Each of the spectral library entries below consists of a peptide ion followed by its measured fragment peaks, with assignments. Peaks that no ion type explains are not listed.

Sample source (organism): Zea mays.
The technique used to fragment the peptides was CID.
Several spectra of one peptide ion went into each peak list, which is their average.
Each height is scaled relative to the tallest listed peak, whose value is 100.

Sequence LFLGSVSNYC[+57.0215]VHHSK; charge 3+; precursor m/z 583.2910
233.159	34	a2
261.154	19	b2
296.098	14	internal-YC[+57.0215]-CO
318.175	10	internal-FLG
324.095	15	internal-YC[+57.0215]
365.140	10	internal-SNY
371.195	18	y3
490.246	4	y4-H2O
508.254	28	y4
566.245	22	y9 2+
566.749	26	y9 2+ isotope
607.325	17	y5
615.774	17	y10 2+
659.298	27	y11 2+
678.798	12	y12-H2O 2+
679.293	23	y12-NH3 2+
687.808	76	y12 2+
735.341	16	y13-H2O 2+
735.836	25	y13-NH3 2+
744.342	100	y13 2+
767.350	44	y6
817.885	29	y14 2+
912.409	6	y7-H2O
930.411	24	y7
1027.436	4	y8-NH3
1044.454	10	y8
1114.447	12	y9-NH3
1131.486	33	y9
1317.602	7	y11
Confidence: almost certain

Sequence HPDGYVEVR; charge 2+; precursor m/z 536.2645
235.119	6	b2
274.186	16	y2
332.126	9	b3-H2O
467.725	21	y8 2+
502.295	12	y4
527.250	63	parent-H2O 2+
665.356	11	y5
722.370	73	y6
780.313	18	b7-H2O
798.331	20	b7
819.415	4	y7-H2O
820.374	19	y7-NH3
837.395	56	y7
934.445	100	y8
Confidence: almost certain